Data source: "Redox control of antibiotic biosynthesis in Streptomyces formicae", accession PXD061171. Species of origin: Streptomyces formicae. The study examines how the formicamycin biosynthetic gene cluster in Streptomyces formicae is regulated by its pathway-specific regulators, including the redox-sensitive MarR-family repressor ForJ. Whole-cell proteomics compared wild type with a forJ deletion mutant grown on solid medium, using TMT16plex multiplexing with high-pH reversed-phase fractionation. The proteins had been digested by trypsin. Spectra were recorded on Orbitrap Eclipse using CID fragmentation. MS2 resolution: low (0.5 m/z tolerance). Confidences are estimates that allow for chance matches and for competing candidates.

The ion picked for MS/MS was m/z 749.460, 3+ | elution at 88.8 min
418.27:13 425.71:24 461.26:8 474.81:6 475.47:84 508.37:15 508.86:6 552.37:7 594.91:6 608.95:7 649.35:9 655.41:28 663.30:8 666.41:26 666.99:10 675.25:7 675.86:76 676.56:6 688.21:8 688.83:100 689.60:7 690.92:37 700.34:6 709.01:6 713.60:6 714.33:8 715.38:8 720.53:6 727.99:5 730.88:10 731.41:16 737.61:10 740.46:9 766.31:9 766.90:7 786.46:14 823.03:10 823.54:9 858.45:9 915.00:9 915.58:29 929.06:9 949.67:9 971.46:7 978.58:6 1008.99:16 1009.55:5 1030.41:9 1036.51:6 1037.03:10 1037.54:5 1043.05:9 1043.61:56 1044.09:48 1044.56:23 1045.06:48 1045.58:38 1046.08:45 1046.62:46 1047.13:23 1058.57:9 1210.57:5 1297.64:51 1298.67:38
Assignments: 418.27 b1; 425.71 b2^2; 475.47 b3^2; 552.37 b5^2; 608.95 b6^2; 649.35 y13^2; 666.41 b7^2; 731.41 b8^2; 766.31 b9^2; 786.46 y8; 823.03 b10^2; 858.45 b11^2; 915.00 y15^2; 915.58 y9; 949.67 b3; 1030.41 y10; 1037.03 b15^2; 1046.62 b4; 1297.64 y13; 1298.67 y13 M+1
Top hit: (tmtpro)-LK(tmtpro)VPGLDEALAASVVR [almost certain]
Elemental formula: C89[13C]14H178N22[15N]4O28
Theoretical neutral mass: 2245.3655 Da
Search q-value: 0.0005
Neutral mass: 2245.358 Da